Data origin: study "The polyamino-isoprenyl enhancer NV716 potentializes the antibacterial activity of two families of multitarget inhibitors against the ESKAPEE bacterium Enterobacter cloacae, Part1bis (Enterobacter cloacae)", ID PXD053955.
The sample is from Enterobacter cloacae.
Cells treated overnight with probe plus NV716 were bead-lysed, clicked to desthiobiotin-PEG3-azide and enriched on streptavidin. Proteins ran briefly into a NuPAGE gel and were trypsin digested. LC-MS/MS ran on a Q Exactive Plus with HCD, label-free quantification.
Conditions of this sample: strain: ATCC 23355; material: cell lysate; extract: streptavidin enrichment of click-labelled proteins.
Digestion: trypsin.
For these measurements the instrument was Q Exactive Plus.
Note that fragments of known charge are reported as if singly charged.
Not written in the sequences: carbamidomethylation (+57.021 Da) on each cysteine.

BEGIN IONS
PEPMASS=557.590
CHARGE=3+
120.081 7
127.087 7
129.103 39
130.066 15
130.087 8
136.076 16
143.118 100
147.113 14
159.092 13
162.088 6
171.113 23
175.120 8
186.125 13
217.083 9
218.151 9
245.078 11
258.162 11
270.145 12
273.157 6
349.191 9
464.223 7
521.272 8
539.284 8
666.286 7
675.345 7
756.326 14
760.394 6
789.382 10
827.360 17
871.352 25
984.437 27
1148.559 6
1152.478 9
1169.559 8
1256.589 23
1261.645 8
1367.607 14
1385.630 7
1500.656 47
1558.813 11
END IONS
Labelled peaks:
129.10  y1-H2O
130.09  y1-NH3
136.08  immonium Y
143.12  a2
147.11  y1
171.11  b2
186.13  int. GK
217.08  int. ES
218.15  y2
245.08  int. DE
273.16  int. SGK
349.19  y3
464.22  y4
756.33  y6
871.35  y7
984.44  y8
1169.56  y10
1256.59  y11
1385.63  y12
1500.66  y13
Call: GIDESGKIDYEDMAK
Match probability: 0.99
Formula: C70H111N17O28S
Intensity explained: 69%
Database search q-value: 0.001
Neutral mass: 1669.748 Da
Order not fixed by the main ion series: G1-I2, G6-K7, Y10-E11